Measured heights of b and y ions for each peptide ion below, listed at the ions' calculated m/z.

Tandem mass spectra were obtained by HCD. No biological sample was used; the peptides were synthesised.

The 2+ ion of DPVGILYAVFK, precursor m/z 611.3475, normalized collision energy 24
147.113 = 100 "y1"
213.087 = 120 "b2"
312.155 = 230 "b3"
369.177 = 140 "b4"
482.261 = 160 "b5"
505.308 = 150 "y9++"
553.834 = 120 "y10++"
627.350 = 150 "y5"
740.434 = 320 "y6"
853.518 = 140 "y7"
910.540 = 999 "y8"
1009.608 = 230 "y9"

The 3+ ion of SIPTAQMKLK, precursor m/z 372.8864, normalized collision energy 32
147.113 = 845 "y1"
201.123 = 615 "b2"
260.197 = 538 "y2"
359.718 = 77 "y6++"
388.292 = 461 "y3"
410.241 = 154 "y7++"
458.768 = 384 "y8++"
519.332 = 615 "y4"
647.391 = 384 "y5"
718.428 = 922 "y6"
819.476 = 999 "y7"

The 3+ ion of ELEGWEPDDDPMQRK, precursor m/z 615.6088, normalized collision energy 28
147.113 = 30 "y1"
216.140 = 40 "y3++"
243.134 = 130 "b2"
330.187 = 130 "y5++"
387.700 = 40 "y6++"
431.272 = 30 "y3"
445.213 = 70 "y7++"
502.727 = 30 "y8++"
551.253 = 999 "y9++"
562.313 = 10 "y4"
615.775 = 270 "y10++"
659.366 = 420 "y5"
708.814 = 100 "y11++"
737.325 = 370 "y12++"
774.393 = 80 "y6"
801.846 = 230 "y13++"
889.420 = 60 "y7"
1004.447 = 40 "y8"
1101.499 = 250 "y9"
1230.542 = 20 "y10"

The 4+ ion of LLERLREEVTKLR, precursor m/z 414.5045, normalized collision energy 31
175.119 = 360 "y1"
208.653 = 30 "y3++"
227.175 = 30 "b2"
259.176 = 70 "y4++"
288.203 = 559 "y2"
308.711 = 40 "y5++"
347.201 = 50 "b8+++"
373.232 = 10 "y6++"
391.256 = 20 "b6++"
416.298 = 400 "y3"
433.933 = 120 "y10+++"
455.777 = 50 "b7++"
476.948 = 270 "y11+++"
494.300 = 30 "b12+++"
514.642 = 999 "y12+++"
515.804 = 10 "y8++"
517.346 = 200 "y4"
520.298 = 809 "b8++"
569.833 = 230 "b9++"
616.414 = 10 "y5"
620.356 = 140 "b10++"
684.404 = 50 "b11++"

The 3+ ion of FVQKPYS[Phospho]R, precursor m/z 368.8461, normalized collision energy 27
175.119 = 559 "y1"
247.144 = 430 "b2"
301.620 = 190 "y4++"
342.117 = 80 "y2"
365.668 = 100 "y5++"
479.231 = 110 "y7++"
602.233 = 999 "y4"
730.328 = 280 "y5"

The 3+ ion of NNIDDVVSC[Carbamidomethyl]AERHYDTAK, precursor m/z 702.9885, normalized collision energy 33
147.113 = 220 "y1"
218.150 = 110 "y2"
229.093 = 799 "b2"
319.198 = 320 "y3"
342.177 = 130 "b3"
434.225 = 150 "y4"
597.288 = 110 "y5"
625.783 = 40 "y10++"
669.299 = 300 "y11++"
718.833 = 460 "y12++"
734.347 = 40 "y6"
768.367 = 340 "y13++"
825.881 = 440 "y14++"
883.394 = 999 "y15++"
890.448 = 100 "y7"
939.936 = 360 "y16++"
945.408 = 50 "b16++"
1090.528 = 40 "y9"
1337.590 = 50 "y11"

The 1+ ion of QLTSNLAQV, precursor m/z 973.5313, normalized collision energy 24
246.145 = 175 "y2"
430.266 = 123 "y4"
544.273 = 298 "b5"
631.341 = 175 "y6"
657.357 = 754 "b6"
728.394 = 999 "b7"
732.389 = 298 "y7"
856.452 = 859 "b8"

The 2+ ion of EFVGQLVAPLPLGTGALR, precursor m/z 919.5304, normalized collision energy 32
175.119 = 60 "y1"
277.118 = 170 "b2"
288.203 = 10 "y2"
376.187 = 70 "b3"
416.262 = 30 "y4"
433.208 = 30 "b4"
517.309 = 30 "y5"
561.267 = 70 "b5"
574.331 = 60 "y6"
674.351 = 110 "b6"
687.415 = 10 "y7"
773.419 = 40 "b7"
784.468 = 230 "y8"
844.456 = 20 "b8"
897.552 = 30 "y9"
994.604 = 999 "y10"
1065.641 = 759 "y11"
1164.710 = 440 "y12"
1277.794 = 190 "y13"
1405.853 = 10 "y14"
1462.874 = 80 "y15"

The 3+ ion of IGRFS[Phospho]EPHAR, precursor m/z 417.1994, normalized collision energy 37
171.113 = 30 "b2"
175.119 = 679 "y1"
192.111 = 300 "y3++"
240.638 = 490 "y4++"
246.156 = 689 "y2"
327.214 = 170 "b3"
383.215 = 999 "y3"
474.282 = 30 "b4"
480.268 = 639 "y4"
609.310 = 20 "y5"

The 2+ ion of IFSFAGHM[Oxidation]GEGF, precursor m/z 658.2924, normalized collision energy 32
166.086 = 669 "y1"
223.108 = 240 "y2"
261.160 = 739 "b2"
348.192 = 230 "b3"
556.207 = 140 "y5"
693.266 = 190 "y6"
750.288 = 440 "y7"
821.325 = 549 "y8"
968.393 = 300 "y9"
1055.425 = 999 "y10"
1093.477 = 60 "b10"
1202.494 = 200 "y11"

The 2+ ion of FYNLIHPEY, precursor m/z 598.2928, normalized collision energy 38
182.081 = 150 "y1"
311.139 = 330 "b2"
408.177 = 999 "y3"
425.182 = 300 "b3"
538.266 = 30 "b4"
545.235 = 440 "y4"
658.320 = 60 "y5"
771.404 = 90 "y6"
885.462 = 200 "b7"
1048.510 = 50 "y8"